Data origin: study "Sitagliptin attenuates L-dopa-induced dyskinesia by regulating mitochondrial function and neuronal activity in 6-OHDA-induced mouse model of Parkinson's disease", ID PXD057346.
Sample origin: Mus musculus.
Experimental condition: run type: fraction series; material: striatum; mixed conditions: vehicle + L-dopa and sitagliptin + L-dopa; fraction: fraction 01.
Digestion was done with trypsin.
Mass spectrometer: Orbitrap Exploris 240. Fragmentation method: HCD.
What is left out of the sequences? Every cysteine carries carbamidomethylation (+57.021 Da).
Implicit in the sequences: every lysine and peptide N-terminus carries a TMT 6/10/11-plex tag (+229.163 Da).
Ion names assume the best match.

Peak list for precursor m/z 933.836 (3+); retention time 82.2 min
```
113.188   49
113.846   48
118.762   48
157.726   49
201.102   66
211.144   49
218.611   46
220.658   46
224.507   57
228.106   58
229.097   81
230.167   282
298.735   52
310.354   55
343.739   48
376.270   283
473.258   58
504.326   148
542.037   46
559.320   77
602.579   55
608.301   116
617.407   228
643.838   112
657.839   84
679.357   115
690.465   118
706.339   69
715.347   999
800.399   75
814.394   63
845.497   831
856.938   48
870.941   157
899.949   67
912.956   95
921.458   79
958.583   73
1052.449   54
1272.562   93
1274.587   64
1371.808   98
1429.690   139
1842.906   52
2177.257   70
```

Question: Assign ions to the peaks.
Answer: y1 at 376.270, y2 at 504.326, y3 at 617.407, y5 at 845.497, y6 at 958.583, b3 at 559.320, b9^2 at 608.301, b10^2 at 657.839, b11 at 1429.690, b11^2 at 715.347, b13^2 at 814.394, b14^2 at 870.941, b15^2 at 921.458, b11-18^2 at 706.339, b15-17^2 at 912.956, int PM-28 at 201.102, int PM at 229.097, whole tag at 230.167

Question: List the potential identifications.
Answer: SLEERENAGVDPTLTIPMIQK [near certain]

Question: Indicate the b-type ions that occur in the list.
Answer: b3, b9, b10, b11, b13, b14 and b15.